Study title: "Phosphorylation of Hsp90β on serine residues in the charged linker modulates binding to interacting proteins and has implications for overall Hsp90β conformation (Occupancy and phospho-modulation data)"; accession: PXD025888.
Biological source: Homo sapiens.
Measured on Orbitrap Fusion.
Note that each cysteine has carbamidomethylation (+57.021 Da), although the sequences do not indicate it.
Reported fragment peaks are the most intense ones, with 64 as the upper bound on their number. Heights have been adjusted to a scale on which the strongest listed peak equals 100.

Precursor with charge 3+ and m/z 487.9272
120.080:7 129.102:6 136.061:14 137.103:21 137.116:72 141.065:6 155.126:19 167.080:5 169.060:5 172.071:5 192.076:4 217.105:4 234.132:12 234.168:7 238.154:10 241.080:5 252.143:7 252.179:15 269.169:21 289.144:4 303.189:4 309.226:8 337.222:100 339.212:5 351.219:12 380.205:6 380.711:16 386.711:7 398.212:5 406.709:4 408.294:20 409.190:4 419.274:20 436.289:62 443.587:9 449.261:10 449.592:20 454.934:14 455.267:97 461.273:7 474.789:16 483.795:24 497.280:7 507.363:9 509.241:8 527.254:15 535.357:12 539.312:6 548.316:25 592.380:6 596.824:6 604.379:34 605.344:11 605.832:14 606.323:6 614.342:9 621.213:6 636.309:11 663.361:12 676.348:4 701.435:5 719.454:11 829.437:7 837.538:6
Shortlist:
1. R(+10)AVVVS(ph)PK(+8)EENK(+8) - 99%
Theoretical neutral mass: 1460.7599 Da; Bond coverage: 10 of 11; Organism: Homo sapiens; Neutral mass: 1460.760 Da; Order not fixed by the main ion series: R1-A2
Identified fragments: 137.116 y1-H2O; 155.126 y1; 234.168 internal PK(+8); 238.154 b2; 252.143 y2-NH3; 269.169 y2; 309.226 a3; 337.222 b3; 351.219 b7-H3PO4(2+); 380.205 y3-H2O; 380.711 y6(2+); 398.212 y3; 408.294 a4; 436.289 b4; 455.267 parent-H3PO4(3+); 483.795 b9-H3PO4(2+); 507.363 a5; 509.241 y4-H2O; 527.254 y4; 535.357 b5; 548.316 b10-H3PO4(2+); 604.379 b6-H3PO4; 663.361 y5; 701.435 b7-H3PO4; 829.437 y7-H3PO4; 837.538 b8-H3PO4